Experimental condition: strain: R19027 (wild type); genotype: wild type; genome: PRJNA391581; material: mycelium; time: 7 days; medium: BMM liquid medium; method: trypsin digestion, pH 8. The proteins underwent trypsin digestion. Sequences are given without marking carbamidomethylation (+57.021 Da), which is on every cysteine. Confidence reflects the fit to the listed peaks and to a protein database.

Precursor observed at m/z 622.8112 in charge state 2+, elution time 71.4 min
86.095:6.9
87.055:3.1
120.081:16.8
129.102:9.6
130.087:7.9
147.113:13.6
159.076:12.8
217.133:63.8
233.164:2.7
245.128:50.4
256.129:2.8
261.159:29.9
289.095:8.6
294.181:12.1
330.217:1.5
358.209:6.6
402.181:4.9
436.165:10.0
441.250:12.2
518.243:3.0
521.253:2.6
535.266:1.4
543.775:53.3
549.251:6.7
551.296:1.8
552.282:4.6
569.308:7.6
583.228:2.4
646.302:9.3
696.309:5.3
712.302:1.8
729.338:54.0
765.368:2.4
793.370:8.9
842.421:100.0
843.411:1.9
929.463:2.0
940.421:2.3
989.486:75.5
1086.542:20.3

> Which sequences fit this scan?
SAPFICQFFK
Certainty: 99%

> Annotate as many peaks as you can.
y1 147.113; y2 294.181; y3 441.250; y4 569.308; y5 729.338; y6 842.421; y7 989.486; y8 1086.542; y8++ 543.775; b2 159.076; b3 256.129; y1-H2O 129.102; y1-NH3 130.087; y4-H2O 551.296; y4-NH3 552.282; y8-NH3++ 535.266; int PF-CO 217.133; int FI-CO 233.164; int PF 245.128; int FI 261.159; int CQ 289.095; int PFI 358.209; int ICQ 402.181; int CQF 436.165; int PFIC 518.243; int FICQ 549.251; int PFICQ 646.302; int PFICQF 793.370; imm L/I 86.095; imm F 120.081

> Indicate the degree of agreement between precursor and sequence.
The m/z calculates to 622.8103, so the error is +1.5 ppm.

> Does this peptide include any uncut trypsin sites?
No missed cleavages.

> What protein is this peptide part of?
adenosine kinase (SMACR_08849, A0A8S8ZX77), residues 304 to 313.